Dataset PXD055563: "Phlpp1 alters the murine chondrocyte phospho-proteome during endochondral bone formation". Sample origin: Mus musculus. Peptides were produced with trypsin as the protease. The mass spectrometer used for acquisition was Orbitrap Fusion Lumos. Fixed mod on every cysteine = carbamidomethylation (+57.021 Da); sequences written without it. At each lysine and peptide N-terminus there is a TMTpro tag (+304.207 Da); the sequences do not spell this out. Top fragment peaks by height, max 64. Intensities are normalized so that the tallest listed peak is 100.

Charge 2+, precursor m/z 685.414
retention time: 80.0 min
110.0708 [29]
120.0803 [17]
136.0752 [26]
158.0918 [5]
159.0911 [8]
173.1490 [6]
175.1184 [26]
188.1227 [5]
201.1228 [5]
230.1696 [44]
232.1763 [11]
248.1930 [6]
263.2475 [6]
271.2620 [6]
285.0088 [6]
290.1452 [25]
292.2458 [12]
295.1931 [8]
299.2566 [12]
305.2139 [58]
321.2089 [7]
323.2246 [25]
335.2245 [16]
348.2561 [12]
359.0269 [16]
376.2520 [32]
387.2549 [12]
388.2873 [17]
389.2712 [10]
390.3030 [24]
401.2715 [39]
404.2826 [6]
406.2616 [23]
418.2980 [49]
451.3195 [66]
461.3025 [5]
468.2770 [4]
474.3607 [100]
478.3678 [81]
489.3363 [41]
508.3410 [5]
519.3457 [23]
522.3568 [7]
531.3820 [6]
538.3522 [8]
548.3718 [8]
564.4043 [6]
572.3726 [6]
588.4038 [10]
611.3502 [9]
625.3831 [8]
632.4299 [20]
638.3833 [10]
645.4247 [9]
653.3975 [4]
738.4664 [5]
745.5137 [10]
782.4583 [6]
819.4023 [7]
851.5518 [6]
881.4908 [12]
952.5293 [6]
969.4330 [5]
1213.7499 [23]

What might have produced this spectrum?
IAPMMAK
Confidence: 95%

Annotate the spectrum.
cleaved tag 305.2139, a1 390.3030, b1 418.2980, y1 451.3195, b2 489.3363, y2 522.3568, y3 653.3975, y5 881.4908, y6 952.5293

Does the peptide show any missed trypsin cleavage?
No site was missed.